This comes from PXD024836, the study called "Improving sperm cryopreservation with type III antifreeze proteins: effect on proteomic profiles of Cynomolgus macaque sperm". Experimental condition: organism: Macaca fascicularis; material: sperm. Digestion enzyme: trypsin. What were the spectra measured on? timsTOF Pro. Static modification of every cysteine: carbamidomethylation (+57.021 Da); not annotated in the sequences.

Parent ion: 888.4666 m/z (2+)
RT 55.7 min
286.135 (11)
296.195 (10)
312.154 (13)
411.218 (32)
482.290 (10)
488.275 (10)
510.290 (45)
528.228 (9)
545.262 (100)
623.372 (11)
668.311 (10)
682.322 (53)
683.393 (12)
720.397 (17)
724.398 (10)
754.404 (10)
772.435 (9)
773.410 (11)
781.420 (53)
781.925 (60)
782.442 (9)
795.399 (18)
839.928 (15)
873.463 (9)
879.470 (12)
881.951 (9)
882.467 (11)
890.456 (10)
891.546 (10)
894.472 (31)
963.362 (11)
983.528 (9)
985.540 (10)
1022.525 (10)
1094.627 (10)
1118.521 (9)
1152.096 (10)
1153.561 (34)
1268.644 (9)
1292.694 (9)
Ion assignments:
  545.26 y5
  682.32 y6
  795.40 y7
  894.47 y8
  1022.53 y9
  1153.56 y10
  781.42 y14++
  312.15 b3
  411.22 b4
  510.29 b5
  623.37 b6
  754.40 b7
  882.47 b8
  1094.63 b10
  528.23 y5-NH3
  724.40 y13-NH3++
  772.44 y14-H2O++
  482.29 a5
  879.47 prec-H2O++
  296.20 internal-PVV
  781.93 y14++ M+1
ID: VDPVVIMQVIHPDGTR
Confidence: 99%
Other candidates: none found
Calculated monoisotopic mass: 1774.9400 Da
Precursor mass error: -12.0 ppm
Matched intensity: 73%
Cleavages seen: 10 of 15
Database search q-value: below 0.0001
Neutral mass: 1774.919 Da